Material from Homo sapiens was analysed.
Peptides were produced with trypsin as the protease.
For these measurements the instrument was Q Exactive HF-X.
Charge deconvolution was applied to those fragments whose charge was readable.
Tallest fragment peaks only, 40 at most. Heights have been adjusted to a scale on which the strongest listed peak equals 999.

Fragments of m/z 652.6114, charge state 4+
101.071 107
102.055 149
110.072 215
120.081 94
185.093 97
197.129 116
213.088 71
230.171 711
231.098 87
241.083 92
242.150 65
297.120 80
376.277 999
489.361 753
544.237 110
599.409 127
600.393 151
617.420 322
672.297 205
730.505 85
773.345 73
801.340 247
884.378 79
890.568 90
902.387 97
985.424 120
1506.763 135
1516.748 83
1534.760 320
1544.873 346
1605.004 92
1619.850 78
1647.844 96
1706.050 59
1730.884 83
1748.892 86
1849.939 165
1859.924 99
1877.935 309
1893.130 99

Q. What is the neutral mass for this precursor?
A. 2606.416 Da, i.e. (m/z − 1.00728) × 4.

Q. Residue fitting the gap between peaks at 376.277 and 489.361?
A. The distance between the peaks is 113.084, which fits the residue mass of leucine or isoleucine (L/I), 113.084.

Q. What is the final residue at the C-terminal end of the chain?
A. K, lysine.

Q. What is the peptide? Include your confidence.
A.
1) EREEQETTSSK[+229.1629]ITELQLK[+229.1629] 99%

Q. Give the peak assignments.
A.
imm Q	101.071
a1	102.055
internal ET-H2O	213.088
cleaved tag	230.171
internal ET	231.098
internal LQ	242.150
y1	376.277
y2	489.361
b4	544.237
y3-H2O	599.409
y3-NH3	600.393
y3	617.420
b5	672.297
y4	730.505
a6	773.345
b6	801.340
b7-H2O	884.378
b7	902.387
b8-H2O	985.424
a11	1506.763
b11-H2O	1516.748
b11	1534.760
y10	1605.004
a12	1619.850
b12	1647.844
y11	1706.050
b13-H2O	1730.884
b13	1748.892
a14	1849.939
b14-H2O	1859.924
b14	1877.935

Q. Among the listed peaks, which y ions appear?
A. y1, y2, y3, y4, y10 and y11.

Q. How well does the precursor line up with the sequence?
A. Taking 652.6115 as the calculated m/z, the error equals -0.1 ppm.